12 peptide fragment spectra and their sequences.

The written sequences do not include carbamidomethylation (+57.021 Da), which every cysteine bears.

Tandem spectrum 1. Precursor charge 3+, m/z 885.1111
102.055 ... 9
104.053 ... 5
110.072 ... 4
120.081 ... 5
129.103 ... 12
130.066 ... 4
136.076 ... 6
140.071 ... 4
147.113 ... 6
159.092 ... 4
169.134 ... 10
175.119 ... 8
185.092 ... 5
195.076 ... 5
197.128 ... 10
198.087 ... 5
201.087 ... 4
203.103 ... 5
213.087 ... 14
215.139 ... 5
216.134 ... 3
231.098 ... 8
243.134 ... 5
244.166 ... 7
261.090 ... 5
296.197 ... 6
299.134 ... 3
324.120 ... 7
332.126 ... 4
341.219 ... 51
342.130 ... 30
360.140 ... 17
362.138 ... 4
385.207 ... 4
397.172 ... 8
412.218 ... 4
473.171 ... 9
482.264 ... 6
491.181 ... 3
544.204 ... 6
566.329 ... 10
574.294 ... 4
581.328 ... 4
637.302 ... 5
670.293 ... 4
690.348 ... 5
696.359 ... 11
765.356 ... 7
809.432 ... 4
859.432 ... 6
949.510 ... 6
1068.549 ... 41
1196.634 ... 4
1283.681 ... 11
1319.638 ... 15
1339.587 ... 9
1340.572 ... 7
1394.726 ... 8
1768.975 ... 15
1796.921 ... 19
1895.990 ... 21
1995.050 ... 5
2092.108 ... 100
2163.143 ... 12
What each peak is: [(147.113, "y1"), (244.166, "y2"), (341.219, "y3"), (566.329, "y5"), (1068.549, "y10"), (1196.634, "y11"), (1283.681, "y12"), (1796.921, "y17"), (1895.990, "y18"), (1995.050, "y19"), (2092.108, "y20"), (2163.143, "y21"), (231.098, "b2"), (360.140, "b3"), (491.181, "b4"), (129.103, "y1-H2O"), (213.087, "b2-H2O"), (342.130, "b3-H2O"), (473.171, "b4-H2O"), (544.204, "b5-H2O"), (102.055, "a1"), (203.103, "a2"), (169.134, "internal PV-CO"), (197.128, "internal PV"), (216.134, "internal SK"), (261.090, "internal EM"), (296.197, "internal PVV"), (332.126, "internal EMA"), (362.138, "internal TEM"), (385.207, "internal VVGE"), (482.264, "internal PVVGE"), (581.328, "internal PVVGEV"), (104.053, "imm. M"), (136.076, "imm. Y")]
Candidate peptides: {"ETEMAPVVGEVDISKPGQGYPQPPK": "99%"}
Share of listed intensity explained: 71% | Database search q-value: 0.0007 | Measured neutral mass: 2652.311 Da

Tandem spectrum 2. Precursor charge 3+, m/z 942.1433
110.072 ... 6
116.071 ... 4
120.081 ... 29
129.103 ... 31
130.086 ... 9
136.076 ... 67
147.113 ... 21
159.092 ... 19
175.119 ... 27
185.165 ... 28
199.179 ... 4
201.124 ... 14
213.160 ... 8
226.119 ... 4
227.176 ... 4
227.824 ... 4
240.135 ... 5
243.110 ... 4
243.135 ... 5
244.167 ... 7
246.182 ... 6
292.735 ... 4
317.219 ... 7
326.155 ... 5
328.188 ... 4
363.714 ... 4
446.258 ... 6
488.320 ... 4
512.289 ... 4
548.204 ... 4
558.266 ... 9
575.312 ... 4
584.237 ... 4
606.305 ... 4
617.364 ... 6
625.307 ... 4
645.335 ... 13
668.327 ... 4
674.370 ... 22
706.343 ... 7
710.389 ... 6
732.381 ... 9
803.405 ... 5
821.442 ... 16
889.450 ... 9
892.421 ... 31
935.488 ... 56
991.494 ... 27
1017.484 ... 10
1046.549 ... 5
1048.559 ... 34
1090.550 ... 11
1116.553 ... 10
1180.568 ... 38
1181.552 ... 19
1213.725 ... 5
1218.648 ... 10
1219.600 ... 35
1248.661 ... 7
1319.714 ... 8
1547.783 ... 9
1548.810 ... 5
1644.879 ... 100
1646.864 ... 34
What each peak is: [(147.113, "y1"), (246.182, "y2"), (317.219, "y3"), (446.258, "y4"), (575.312, "y5"), (674.370, "y6"), (821.442, "y7"), (935.488, "y8"), (1048.559, "y9"), (1319.714, "y12"), (1547.783, "y14"), (1644.879, "y15"), (1090.550, "y19(2+)"), (213.160, "b2"), (328.188, "b3"), (645.335, "b6"), (1017.484, "b9"), (1180.568, "b10"), (129.103, "y1-H2O"), (130.086, "y1-NH3"), (558.266, "y5-NH3"), (1116.553, "b20-H2O(2+)"), (1181.552, "b21-NH3(2+)"), (185.165, "a2"), (199.179, "internal LL-CO"), (227.176, "internal LL"), (326.155, "internal PPM"), (120.081, "imm. F"), (136.076, "imm. Y")]
Candidate peptides: {"IVDM(ox)GLDKEYPPMTGLLNFVEEAVK": "99%"}
Share of listed intensity explained: 64% | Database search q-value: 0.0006 | Measured neutral mass: 2823.408 Da

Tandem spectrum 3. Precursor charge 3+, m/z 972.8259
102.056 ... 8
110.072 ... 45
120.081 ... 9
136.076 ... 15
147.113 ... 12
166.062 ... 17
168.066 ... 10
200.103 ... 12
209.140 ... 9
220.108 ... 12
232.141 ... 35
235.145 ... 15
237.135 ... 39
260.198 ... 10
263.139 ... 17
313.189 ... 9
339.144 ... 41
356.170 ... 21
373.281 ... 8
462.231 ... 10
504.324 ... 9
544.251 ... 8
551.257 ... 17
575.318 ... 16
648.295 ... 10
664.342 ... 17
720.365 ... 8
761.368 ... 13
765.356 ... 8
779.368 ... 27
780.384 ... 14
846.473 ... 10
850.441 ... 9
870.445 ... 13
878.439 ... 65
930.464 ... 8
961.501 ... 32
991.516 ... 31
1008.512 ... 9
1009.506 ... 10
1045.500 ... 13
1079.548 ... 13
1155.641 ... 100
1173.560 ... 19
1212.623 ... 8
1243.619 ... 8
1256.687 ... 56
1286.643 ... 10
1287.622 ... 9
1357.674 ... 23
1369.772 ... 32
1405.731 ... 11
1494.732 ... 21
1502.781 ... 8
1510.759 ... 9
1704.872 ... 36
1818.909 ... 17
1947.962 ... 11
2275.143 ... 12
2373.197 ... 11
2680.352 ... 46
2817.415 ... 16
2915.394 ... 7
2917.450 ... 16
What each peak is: [(930.464, "y8"), (1045.500, "y9"), (1173.560, "y10"), (1286.643, "y11"), (1357.674, "y12"), (1494.732, "y13"), (1704.872, "y15"), (1947.962, "y18"), (2373.197, "y22"), (2680.352, "y25"), (2817.415, "y26"), (237.135, "b2"), (544.251, "b5"), (870.445, "b8"), (1212.623, "b12"), (664.342, "y6-H2O"), (1079.548, "b11-H2O"), (1405.731, "b14-NH3"), (2275.143, "b22-NH3"), (209.140, "a2"), (313.189, "internal ALQ"), (110.072, "imm. H"), (120.081, "imm. F"), (136.076, "imm. Y")]
Candidate peptides: {"VHGSYVNIVAGDPLHALQDFTGYISSR": "90%"}
Share of listed intensity explained: 35% | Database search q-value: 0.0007 | Measured neutral mass: 2915.456 Da

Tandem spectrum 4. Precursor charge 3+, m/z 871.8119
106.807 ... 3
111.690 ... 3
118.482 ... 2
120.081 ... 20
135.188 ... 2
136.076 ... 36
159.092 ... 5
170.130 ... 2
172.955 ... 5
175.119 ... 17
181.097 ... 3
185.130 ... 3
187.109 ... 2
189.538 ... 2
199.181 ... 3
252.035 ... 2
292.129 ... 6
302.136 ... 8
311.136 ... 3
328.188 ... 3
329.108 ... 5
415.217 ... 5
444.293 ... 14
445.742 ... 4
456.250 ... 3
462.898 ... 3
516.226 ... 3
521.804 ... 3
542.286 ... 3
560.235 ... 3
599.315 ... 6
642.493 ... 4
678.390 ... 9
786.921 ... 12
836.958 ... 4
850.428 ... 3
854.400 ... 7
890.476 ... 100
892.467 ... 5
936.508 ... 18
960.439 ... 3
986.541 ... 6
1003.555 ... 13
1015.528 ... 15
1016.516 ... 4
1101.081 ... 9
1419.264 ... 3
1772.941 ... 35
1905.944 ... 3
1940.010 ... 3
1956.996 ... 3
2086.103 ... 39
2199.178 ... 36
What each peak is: [(175.119, "y1"), (444.293, "y4"), (521.804, "y9(2+)"), (786.921, "y14(2+)"), (1772.941, "y16"), (936.508, "y17(2+)"), (2086.103, "y19"), (2199.178, "y20"), (302.136, "b3"), (415.217, "b4"), (542.286, "y5-NH3"), (456.250, "y8-H2O(2+)"), (328.188, "internal DVI")]
Candidate peptides: {"SDVILDVVTVLSNTDIRDVDGIVR": "90%"}
Share of listed intensity explained: 38% | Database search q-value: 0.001 | Measured neutral mass: 2612.414 Da

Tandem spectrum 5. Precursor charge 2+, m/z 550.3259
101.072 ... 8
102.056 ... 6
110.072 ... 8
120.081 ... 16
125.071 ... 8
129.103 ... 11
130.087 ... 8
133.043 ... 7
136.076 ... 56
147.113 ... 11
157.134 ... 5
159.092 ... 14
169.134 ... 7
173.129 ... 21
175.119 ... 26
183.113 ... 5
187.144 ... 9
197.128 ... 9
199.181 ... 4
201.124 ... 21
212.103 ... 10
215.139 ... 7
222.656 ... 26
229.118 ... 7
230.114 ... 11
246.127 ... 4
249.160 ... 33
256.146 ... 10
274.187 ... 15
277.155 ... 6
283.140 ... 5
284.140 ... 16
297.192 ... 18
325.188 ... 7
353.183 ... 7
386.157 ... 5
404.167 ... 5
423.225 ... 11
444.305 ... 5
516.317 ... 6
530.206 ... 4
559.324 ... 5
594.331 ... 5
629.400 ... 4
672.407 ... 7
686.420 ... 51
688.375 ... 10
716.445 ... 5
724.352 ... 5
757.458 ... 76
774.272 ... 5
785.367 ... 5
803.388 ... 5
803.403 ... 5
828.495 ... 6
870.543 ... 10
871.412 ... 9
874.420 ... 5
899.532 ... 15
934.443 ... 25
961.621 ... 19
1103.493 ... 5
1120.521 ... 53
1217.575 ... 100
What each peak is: [(175.119, "y1"), (274.187, "y2"), (559.324, "y5"), (672.407, "y6"), (828.495, "y8"), (899.532, "y9"), (201.124, "b2"), (183.113, "b2-H2O"), (173.129, "a2")]
Candidate peptides: {"TVAGVILGDVR": "90%"}
Share of listed intensity explained: 13% | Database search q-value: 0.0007 | Measured neutral mass: 1098.637 Da

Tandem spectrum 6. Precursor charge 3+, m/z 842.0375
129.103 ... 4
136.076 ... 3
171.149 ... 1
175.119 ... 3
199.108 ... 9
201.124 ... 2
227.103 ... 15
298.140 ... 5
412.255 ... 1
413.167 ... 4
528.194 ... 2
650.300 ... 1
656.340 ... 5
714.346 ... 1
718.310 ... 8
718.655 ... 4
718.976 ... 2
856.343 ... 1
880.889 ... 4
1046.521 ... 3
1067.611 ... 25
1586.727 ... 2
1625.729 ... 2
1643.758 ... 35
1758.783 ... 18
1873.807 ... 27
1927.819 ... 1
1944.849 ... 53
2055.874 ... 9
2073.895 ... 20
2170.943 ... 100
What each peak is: [(175.119, "y1"), (1067.611, "y9"), (656.340, "y11(2+)"), (1586.727, "y13"), (1643.758, "y14"), (1758.783, "y15"), (1873.807, "y16"), (1944.849, "y17"), (2073.895, "y18"), (2170.943, "y19"), (1625.729, "y14-H2O"), (1927.819, "y17-NH3"), (2055.874, "y18-H2O"), (199.108, "internal PE-CO"), (227.103, "internal PE"), (298.140, "internal PEA"), (413.167, "internal PEAD"), (528.194, "internal PEADD")]
Candidate peptides: {"(pyro)-QELPEADDGCDEDLRHLQTSGR": "90%"}
Share of listed intensity explained: 90% | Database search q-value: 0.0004 | Measured neutral mass: 2523.091 Da

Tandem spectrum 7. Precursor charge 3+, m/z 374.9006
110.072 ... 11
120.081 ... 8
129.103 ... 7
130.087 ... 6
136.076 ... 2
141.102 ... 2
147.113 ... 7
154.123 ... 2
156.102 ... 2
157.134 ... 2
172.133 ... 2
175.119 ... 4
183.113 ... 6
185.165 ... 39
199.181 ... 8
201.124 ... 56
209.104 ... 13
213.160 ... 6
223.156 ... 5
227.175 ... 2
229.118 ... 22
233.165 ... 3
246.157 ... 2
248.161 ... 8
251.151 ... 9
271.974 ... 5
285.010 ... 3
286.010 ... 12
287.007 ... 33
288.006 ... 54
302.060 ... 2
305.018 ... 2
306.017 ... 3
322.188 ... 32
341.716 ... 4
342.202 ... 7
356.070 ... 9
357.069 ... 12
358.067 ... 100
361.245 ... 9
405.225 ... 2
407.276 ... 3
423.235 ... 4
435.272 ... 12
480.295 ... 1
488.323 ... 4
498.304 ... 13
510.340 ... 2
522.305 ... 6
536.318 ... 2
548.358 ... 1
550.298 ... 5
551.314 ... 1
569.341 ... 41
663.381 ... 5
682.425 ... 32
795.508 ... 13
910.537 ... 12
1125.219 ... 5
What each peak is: [(147.113, "y1"), (248.161, "y2"), (361.245, "y3"), (498.304, "y4"), (569.341, "y5"), (682.425, "y6"), (341.716, "y6(2+)"), (795.508, "y7"), (910.537, "y8"), (213.160, "b2"), (129.103, "y1-H2O"), (130.087, "y1-NH3"), (480.295, "y4-H2O"), (185.165, "a2"), (322.188, "internal IAH"), (342.202, "internal LDL"), (423.235, "internal AHIT"), (435.272, "internal LIAH"), (110.072, "imm. H")]
Candidate peptides: {"VLDLIAHITK": "99%"}
Share of listed intensity explained: 38% | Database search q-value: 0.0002 | Measured neutral mass: 1121.680 Da

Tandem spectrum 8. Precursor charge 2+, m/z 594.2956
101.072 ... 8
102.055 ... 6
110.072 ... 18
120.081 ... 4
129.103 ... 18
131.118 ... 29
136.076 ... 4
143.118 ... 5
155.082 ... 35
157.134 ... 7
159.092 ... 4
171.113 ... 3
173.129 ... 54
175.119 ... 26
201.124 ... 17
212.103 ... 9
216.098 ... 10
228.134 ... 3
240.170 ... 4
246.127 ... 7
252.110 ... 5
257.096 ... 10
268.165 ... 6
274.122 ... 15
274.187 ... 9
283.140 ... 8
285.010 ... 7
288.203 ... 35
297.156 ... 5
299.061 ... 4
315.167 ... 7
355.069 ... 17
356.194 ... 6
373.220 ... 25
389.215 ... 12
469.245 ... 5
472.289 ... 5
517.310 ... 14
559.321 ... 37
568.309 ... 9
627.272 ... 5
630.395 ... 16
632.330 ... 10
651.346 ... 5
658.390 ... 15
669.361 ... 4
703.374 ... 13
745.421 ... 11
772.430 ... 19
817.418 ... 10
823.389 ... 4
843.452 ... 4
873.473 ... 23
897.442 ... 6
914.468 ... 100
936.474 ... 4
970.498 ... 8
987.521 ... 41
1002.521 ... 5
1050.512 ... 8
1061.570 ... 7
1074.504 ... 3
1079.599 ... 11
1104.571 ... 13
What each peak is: [(175.119, "y1"), (288.203, "y2"), (703.374, "y7"), (817.418, "y8"), (914.468, "y9"), (1074.504, "y10"), (274.122, "b2"), (897.442, "y9-NH3"), (246.127, "a2"), (283.140, "internal PNA")]
Candidate peptides: {"LCPNATGADLR": "99%"}
Share of listed intensity explained: 26% | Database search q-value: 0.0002 | Measured neutral mass: 1186.577 Da

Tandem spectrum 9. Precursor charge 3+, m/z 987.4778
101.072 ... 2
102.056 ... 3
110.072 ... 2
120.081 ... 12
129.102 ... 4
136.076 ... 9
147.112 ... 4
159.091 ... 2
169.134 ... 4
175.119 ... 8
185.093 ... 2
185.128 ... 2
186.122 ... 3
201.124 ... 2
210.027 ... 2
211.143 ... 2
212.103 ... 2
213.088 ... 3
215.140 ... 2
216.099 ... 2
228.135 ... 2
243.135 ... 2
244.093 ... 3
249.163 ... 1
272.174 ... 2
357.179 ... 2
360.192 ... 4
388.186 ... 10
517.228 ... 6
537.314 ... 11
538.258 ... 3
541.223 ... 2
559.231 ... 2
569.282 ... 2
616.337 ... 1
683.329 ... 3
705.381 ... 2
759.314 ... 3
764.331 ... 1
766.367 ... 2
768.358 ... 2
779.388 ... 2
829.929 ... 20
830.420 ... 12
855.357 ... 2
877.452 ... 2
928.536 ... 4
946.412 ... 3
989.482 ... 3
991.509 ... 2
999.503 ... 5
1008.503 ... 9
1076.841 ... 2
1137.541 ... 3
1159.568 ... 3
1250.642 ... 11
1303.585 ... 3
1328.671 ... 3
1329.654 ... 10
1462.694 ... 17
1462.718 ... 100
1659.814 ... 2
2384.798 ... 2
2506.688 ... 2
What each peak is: [(175.119, "y1"), (538.258, "y4"), (766.367, "y6"), (1137.541, "y9"), (569.282, "y9(2+)"), (1250.642, "y10"), (683.329, "y11(2+)"), (1462.718, "y12"), (829.929, "y14(2+)"), (388.186, "b3"), (517.228, "b4"), (946.412, "b8"), (877.452, "y7-NH3"), (999.503, "y17-NH3(2+)"), (360.192, "a3"), (185.093, "internal PD-CO"), (211.143, "internal LP"), (213.088, "internal PD"), (215.140, "internal IE-CO"), (216.099, "internal EN-CO"), (228.135, "internal NI"), (243.135, "internal IE"), (244.093, "internal EN"), (357.179, "internal NIE"), (101.072, "imm. Q"), (102.056, "imm. E"), (120.081, "imm. F"), (136.076, "imm. Y")]
Candidate peptides: {"(pyro)-QYIESDNIENLPVPDINEKLDSFER": "90%"}
Share of listed intensity explained: 63% | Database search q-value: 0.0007 | Measured neutral mass: 2959.412 Da

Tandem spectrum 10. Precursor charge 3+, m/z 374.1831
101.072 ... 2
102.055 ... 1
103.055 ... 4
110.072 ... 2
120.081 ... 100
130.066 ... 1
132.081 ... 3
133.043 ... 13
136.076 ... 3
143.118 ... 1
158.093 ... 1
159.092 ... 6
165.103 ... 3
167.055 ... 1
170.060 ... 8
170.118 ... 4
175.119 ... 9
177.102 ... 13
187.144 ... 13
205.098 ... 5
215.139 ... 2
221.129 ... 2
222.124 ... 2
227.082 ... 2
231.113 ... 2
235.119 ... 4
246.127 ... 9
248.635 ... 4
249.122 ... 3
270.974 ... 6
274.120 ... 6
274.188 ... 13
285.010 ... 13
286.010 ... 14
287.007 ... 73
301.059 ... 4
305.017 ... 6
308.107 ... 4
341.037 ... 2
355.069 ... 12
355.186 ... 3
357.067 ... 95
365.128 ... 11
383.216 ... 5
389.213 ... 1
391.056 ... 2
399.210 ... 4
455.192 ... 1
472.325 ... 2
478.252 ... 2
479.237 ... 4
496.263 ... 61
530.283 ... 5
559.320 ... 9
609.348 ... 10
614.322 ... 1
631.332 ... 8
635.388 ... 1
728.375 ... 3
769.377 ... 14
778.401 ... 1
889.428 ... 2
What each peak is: [(175.119, "y1"), (399.210, "y3"), (496.263, "y4"), (248.635, "y4(2+)"), (609.348, "y5"), (769.377, "y6"), (205.098, "b2"), (158.093, "y1-NH3"), (478.252, "y4-H2O"), (479.237, "y4-NH3"), (177.102, "a2"), (365.128, "internal GFC"), (110.072, "imm. H"), (120.081, "imm. F"), (133.043, "imm. C(cam)")]
Candidate peptides: {"FGFCIPHSR": "99%"}
Share of listed intensity explained: 41% | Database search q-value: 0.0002 | Measured neutral mass: 1119.527 Da

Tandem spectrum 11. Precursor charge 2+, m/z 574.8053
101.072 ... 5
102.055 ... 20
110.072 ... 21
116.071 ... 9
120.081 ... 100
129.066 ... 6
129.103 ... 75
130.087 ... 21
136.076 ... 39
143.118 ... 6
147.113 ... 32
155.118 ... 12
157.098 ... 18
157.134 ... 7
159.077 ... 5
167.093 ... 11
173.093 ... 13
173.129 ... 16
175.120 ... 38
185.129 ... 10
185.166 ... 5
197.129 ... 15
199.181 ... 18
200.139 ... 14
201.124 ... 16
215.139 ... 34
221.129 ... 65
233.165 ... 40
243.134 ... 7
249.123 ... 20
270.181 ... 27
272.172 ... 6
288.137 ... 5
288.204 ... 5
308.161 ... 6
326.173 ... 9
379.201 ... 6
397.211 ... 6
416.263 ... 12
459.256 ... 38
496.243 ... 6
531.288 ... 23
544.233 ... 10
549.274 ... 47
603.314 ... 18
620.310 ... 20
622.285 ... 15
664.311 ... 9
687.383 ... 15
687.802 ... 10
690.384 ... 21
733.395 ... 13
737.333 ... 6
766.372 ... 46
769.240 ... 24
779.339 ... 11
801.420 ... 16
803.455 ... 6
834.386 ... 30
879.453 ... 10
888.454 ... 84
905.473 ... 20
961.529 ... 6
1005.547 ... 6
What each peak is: [(175.120, "y1"), (416.263, "y4"), (531.288, "y5"), (687.383, "y7"), (801.420, "y8"), (888.454, "y9"), (233.165, "a2"), (120.081, "imm. F")]
Candidate peptides: {"LFSNGVDAAVR": "99%"}
Share of listed intensity explained: 25% | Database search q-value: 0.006 | Measured neutral mass: 1147.596 Da

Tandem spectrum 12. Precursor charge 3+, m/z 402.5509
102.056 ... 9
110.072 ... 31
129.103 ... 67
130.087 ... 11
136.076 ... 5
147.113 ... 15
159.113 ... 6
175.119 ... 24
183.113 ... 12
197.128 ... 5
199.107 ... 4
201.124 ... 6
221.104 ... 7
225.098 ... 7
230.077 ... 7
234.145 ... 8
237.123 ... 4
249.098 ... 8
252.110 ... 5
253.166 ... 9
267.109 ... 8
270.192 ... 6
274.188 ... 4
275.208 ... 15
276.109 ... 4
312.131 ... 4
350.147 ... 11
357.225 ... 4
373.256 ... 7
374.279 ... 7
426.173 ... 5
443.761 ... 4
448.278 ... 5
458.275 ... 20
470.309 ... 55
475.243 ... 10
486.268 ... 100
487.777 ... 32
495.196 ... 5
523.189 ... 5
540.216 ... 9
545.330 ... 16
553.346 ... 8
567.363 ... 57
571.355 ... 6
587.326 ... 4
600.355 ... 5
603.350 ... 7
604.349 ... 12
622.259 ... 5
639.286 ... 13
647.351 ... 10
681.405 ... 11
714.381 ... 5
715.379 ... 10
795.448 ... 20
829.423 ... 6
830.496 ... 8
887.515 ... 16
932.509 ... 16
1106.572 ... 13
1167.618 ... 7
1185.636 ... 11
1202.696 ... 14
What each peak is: [(175.119, "y1"), (274.188, "y2"), (373.256, "y3"), (470.309, "y4"), (567.363, "y5"), (681.405, "y6"), (795.448, "y7"), (932.509, "y8"), (1106.572, "y10"), (639.286, "b6"), (622.259, "b6-NH3"), (159.113, "a2"), (312.131, "internal SSH"), (426.173, "internal SSHN"), (110.072, "imm. H")]
Candidate peptides: {"VSSHNNPPVVR": "99%"}
Share of listed intensity explained: 32% | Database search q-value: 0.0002 | Measured neutral mass: 1204.631 Da

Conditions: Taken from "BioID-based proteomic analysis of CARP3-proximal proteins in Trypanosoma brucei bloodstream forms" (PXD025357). Origin (species): Trypanosoma brucei. Enzyme used for proteolysis: trypsin. Data acquired on Q Exactive. Peaks come from MaxQuant's processed lists, in which most multiply charged fragments are given as 1+.